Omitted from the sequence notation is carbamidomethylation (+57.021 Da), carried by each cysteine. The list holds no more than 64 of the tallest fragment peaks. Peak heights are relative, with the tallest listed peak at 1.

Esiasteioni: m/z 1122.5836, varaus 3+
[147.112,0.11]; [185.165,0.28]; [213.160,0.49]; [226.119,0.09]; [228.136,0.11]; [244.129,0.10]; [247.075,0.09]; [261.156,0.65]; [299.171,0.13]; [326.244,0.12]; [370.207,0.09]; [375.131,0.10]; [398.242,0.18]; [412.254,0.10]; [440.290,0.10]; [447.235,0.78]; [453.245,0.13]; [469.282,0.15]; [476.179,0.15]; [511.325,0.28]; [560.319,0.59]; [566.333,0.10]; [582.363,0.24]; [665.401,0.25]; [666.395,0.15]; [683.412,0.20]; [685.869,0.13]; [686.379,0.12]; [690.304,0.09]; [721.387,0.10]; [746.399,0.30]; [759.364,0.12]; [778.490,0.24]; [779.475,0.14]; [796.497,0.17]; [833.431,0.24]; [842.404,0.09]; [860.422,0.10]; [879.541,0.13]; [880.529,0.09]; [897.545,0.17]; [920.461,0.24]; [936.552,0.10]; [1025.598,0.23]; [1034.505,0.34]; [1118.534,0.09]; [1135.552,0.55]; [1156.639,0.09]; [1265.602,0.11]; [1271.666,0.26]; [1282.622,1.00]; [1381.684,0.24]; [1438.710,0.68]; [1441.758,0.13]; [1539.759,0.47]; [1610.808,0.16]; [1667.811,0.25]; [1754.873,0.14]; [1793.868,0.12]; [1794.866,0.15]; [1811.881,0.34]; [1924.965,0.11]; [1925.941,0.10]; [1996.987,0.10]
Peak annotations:
- y1, 147.112
- y2, 261.156
- y3, 447.235
- y4, 560.319
- y5, 746.399
- y6, 833.431
- y7, 920.461
- y8, 1034.505
- y9, 1135.552
- y10, 1282.622
- y11, 1381.684
- y12, 1438.710
- y13, 1539.759
- y14, 1610.808
- y15, 1667.811
- y17, 1811.881
- y18, 1924.965
- b2, 213.160
- b3, 326.244
- b4, 440.290
- b5, 511.325
- b6, 582.363
- b7, 683.412
- b8, 796.497
- b9, 897.545
- b11, 1025.598
- b12, 1156.639
- b13, 1271.666
- b15, 1441.758
- y2-NH3, 244.129
- y9-NH3, 1118.534
- y10-NH3, 1265.602
- y17-H2O, 1793.868
- y17-NH3, 1794.866
- b7-H2O, 665.401
- b8-H2O, 778.490
- b8-NH3, 779.475
- b9-H2O, 879.541
- b10-H2O, 936.552
- a2, 185.165
- int. IN, 228.136
- int. MD, 247.075
- int. INA, 299.171
- int. INAA, 370.207
- int. GAMD, 375.131
- int. IINA, 412.254
Rank 1: VIINAATLTGAMDVALGSGATGVFTNSSWLWNK (confidence 99%)
Mods: none; Matched intensity: 85%; From protein: Cytosol aminopeptidase (Lap3, Q68FS4); Location: 385-417; Observed mass: 3364.729 Da

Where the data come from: Species of origin: Rattus norvegicus. Sample details: strain: Sprague-Dawley; material: liver; treatment: none (standard diet alone); dose: 0 mg/kg body weight; medium: standard diet; time: 12 weeks. Peptides were produced with trypsin as the protease. These are HCD spectra acquired on Q Exactive.